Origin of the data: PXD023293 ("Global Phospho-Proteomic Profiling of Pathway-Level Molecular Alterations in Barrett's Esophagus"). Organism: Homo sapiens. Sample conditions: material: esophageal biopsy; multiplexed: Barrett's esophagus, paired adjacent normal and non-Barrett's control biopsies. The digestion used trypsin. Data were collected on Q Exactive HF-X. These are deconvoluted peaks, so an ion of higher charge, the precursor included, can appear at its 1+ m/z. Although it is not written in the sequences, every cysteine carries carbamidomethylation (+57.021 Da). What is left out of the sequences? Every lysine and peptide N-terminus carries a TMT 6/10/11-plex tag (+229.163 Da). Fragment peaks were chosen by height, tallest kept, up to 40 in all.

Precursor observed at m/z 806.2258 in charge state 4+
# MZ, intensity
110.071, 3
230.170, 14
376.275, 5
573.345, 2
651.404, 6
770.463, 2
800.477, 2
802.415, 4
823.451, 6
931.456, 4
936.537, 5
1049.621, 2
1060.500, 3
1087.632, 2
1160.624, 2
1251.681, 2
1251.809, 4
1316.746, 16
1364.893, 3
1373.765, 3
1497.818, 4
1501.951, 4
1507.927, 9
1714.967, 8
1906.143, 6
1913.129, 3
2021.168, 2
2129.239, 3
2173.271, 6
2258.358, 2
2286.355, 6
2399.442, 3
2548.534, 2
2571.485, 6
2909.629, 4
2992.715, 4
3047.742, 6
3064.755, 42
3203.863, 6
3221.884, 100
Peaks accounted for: intact tag at 230.17, y1+ at 376.28, y3+ at 651.40, b11++ at 800.48, y5+ at 823.45, y6+ at 936.54, y7+ at 1049.62, b8+ at 1316.75, b9+ at 1373.77, y9+ at 1507.93, b12+ at 1714.97, y13+ at 1906.14, y14+ at 2021.17, b14+ at 2173.27, a15+ at 2258.36, b15+ at 2286.36, b16+ at 2399.44, y17+ at 2548.53, b18+ at 2571.49, precursor+ at 3221.88
Assignment: SVEEGKIDGIIDKTIIGDFQK
Certainty: 0.99
Also possible: nothing close
Modifications: only the fixed ones; Chemical formula: C134[13C]16H249N29[15N]4O43; Taxon: Homo sapiens; Order not shown by the fragments: S1-E4, G5-I7, K13-T14, G17-D18, F19-Q20